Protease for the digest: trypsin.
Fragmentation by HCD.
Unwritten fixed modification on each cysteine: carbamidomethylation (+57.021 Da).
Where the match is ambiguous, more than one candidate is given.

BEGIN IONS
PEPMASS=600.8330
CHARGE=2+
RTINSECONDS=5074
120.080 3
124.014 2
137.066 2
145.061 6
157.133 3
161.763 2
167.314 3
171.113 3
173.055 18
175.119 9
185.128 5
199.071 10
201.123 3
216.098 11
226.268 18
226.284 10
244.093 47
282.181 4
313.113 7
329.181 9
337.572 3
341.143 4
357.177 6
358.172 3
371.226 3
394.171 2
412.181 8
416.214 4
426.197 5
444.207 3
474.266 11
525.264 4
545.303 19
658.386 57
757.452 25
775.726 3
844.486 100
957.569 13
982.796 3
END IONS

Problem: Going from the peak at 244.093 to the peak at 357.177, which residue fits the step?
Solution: The gap equals 113.084 and corresponds to leucine or isoleucine (L/I), which has a residue mass of 113.084.

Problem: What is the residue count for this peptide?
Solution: It contains 12 residues.

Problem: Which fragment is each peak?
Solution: a2+ at 145.06, AI-CO internal at 157.13, AV internal at 171.11, b2+ at 173.06, y1+ at 175.12, AI internal at 185.13, IS internal at 201.12, a3+ at 216.10, b3+ at 244.09, a4+ at 329.18, b4+ at 357.18, y3-NH3+ at 358.17, AISV internal at 371.23, a5+ at 416.21, b5-H2O+ at 426.20, b5+ at 444.21, y4+ at 474.27, b6-H2O+ at 525.26, y5+ at 545.30, y6+ at 658.39, y7+ at 757.45, y8+ at 844.49, y9+ at 957.57

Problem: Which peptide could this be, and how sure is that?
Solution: N(+0.98)GAISVIAVAER
Match probability: 98%

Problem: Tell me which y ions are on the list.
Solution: y1, y4, y5, y6, y7, y8 and y9.

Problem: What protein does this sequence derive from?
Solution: Fructose-1,6-bisphosphatase class II (A0A499Q5H8, Chlamydomonas reinhardtii), residues 175 to 186; number of other genes with the same peptide: 1.

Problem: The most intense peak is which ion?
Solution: m/z 844.486 is due to y8+, that is, the last 8 residues (SVIAVAER), charge 1+.

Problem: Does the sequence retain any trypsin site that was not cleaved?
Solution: The peptide contains none.